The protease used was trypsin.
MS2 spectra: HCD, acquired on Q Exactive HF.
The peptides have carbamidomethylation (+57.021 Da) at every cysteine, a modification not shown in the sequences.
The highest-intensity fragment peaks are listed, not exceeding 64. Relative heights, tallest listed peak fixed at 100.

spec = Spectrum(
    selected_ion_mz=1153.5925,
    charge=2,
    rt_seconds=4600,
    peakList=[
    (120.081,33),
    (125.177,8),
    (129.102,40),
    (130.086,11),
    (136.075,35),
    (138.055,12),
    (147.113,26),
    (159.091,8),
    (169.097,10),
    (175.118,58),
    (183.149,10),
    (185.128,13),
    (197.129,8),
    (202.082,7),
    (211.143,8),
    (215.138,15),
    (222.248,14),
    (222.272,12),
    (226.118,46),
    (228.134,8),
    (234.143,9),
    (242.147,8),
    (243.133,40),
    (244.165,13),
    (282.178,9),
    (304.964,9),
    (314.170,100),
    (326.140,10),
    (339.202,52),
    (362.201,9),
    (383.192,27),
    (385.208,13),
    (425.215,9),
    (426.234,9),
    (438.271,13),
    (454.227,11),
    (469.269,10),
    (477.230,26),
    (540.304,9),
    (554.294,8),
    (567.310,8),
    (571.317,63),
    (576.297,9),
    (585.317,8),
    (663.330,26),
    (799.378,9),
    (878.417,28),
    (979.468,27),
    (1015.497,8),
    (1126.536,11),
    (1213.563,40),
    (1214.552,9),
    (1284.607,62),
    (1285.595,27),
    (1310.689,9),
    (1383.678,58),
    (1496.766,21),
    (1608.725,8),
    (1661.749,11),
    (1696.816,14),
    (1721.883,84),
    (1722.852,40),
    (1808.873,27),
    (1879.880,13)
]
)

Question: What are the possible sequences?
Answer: LEALASPQIVASFTSQSVDQSK
Probability correct: 98%
Alternative assignments: nothing close

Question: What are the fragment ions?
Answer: b3+ = 314.170 | y16+ = 1721.883 | y12+ = 1284.607 | y13+ = 1383.678 | int PQI = 339.202 | int PQ = 226.118 | y11+ = 1213.563 | b2+ = 243.133 | y1-H2O+ = 129.102 | imm. F = 120.081 | y8+ = 878.417 | y17+ = 1808.873 | y9+ = 979.468 | y6+ = 663.330 | y1+ = 147.113 | y4+ = 477.230 | y14+ = 1496.766 | a2+ = 215.138 | int EALA = 385.208 | int PQIV = 438.271 | int AL = 185.128 | y1-NH3+ = 130.086 | y10+ = 1126.536 | y5+ = 576.297 | y2+ = 234.143 | int SPQI = 426.234 | y3+ = 362.201 | b13-NH3+ = 1310.689 | int QI = 242.147 | b6-H2O+ = 567.310 | b6+ = 585.317

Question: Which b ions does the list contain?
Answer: b2, b3 and b6.